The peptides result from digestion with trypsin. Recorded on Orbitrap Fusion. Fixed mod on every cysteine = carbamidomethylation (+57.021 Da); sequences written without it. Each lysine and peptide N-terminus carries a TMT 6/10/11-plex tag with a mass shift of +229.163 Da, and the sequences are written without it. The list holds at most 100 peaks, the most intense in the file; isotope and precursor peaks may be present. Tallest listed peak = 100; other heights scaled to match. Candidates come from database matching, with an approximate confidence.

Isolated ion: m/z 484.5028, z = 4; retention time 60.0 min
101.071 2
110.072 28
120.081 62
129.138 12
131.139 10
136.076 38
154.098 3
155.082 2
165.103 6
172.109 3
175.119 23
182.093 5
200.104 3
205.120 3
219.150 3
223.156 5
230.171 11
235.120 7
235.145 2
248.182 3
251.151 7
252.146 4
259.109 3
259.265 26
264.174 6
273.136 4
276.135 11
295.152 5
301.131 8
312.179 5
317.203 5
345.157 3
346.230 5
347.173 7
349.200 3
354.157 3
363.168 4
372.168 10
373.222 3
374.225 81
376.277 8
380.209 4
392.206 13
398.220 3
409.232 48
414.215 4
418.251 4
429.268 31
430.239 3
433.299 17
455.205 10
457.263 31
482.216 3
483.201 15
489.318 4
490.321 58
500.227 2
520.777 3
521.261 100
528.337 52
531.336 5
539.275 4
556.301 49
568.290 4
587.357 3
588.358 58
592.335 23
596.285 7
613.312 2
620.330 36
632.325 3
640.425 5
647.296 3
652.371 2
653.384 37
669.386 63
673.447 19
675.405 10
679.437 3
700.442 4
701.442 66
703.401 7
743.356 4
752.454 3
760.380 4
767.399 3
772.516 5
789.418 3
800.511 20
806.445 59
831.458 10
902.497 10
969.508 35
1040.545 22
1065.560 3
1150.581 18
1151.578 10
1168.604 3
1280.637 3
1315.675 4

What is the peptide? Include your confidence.
SGM[Oxidation]VFQAYHLFPHR (secure, 99%)

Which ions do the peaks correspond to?
175.119: y1; 312.179: y2; 409.232: y3; 205.120: y3++; 556.301: y4; 669.386: y5; 806.445: y6; 969.508: y7; 1040.545: y8; 520.777: y8++; 1168.604: y9; 1315.675: y10; 317.203: b1; 374.225: b2; 521.261: b3; 620.330: b4; 767.399: b5; 295.152: y2-NH3; 392.206: y3-NH3; 539.275: y4-NH3; 789.418: y6-NH3; 457.263: b3-CH4SO; 703.401: b5-CH4SO; 831.458: b6-CH4SO; 902.497: b7-CH4SO; 1065.560: b8-CH4SO; 346.230: a2; 592.335: a4; 172.109: int. QA-CO; 200.104: int. QA; 223.156: int. HL-CO; 235.120: int. PH; 251.151: int. HL; 273.136: int. YH-CO; 276.135: int. FQ; 301.131: int. YH; 347.173: int. FQA; 363.168: int. QAY; 372.168: int. AYH; 398.220: int. HLF; 414.215: int. YHL; 500.227: int. QAYH; 101.071: Q immonium; 110.072: H immonium; 120.081: F immonium; 136.076: Y immonium; 230.171: intact tag; 129.138: reporter; 131.139: reporter
Apparently also in the isolation window: TSLGLVYGGK [z=3] - 376.277: y1; 418.251: b2; 433.299: y2; 490.321: y3; 531.336: b3; 588.358: b4; 653.384: y4; 701.442: b5; 752.454: y5; 800.511: b6